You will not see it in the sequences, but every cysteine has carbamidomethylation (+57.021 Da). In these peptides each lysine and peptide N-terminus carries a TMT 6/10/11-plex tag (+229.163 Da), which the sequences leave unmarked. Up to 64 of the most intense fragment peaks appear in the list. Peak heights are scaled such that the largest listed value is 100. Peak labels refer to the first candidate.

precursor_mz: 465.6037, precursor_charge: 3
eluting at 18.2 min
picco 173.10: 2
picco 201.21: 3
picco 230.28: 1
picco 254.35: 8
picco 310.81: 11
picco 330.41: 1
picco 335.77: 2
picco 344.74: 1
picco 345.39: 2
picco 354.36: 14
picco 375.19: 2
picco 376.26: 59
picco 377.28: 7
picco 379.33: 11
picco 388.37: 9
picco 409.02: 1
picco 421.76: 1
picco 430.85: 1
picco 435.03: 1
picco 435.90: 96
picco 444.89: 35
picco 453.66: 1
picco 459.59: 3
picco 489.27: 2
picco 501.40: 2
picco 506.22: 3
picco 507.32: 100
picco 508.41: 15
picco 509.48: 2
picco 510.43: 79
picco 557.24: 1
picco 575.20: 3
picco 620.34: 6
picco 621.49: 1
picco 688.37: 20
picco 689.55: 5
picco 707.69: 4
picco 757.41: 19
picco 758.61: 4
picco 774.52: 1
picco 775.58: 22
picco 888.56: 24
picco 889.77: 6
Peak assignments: 376.26 (y1) | 507.32 (y2) | 254.35 (y2^2) | 620.34 (y3) | 310.81 (y3^2) | 354.36 (y4^2) | 575.20 (b3) | 688.37 (b4) | 775.58 (b5) | 388.37 (b5^2) | 888.56 (b6) | 444.89 (b6^2) | 510.43 (b7^2) | 757.41 (b5-H2O) | 379.33 (b5-H2O^2) | 435.90 (b6-H2O^2) | 501.40 (b7-H2O^2) | 377.28 (y1 iso1) | 508.41 (y2 iso1) | 621.49 (y3 iso1) | 689.55 (b4 iso1)
Sequences that fit:
- EESISLMK	99%
Elemental formula: C55[13C]8H109N11[15N]2O19S
Calculated monoisotopic mass: 1393.7892 Da
Intensity explained: 92%
Backbone bonds with an ion: 5 of 7
Species: Homo sapiens

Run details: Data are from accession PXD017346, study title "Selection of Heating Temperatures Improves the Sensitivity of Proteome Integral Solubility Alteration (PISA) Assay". The sample derives from Homo sapiens. Sample conditions: material: cell line lysate. Protease used: trypsin. Run on Orbitrap Fusion, fragmented with CID. The fragment scans are low resolution (about ±0.5 m/z).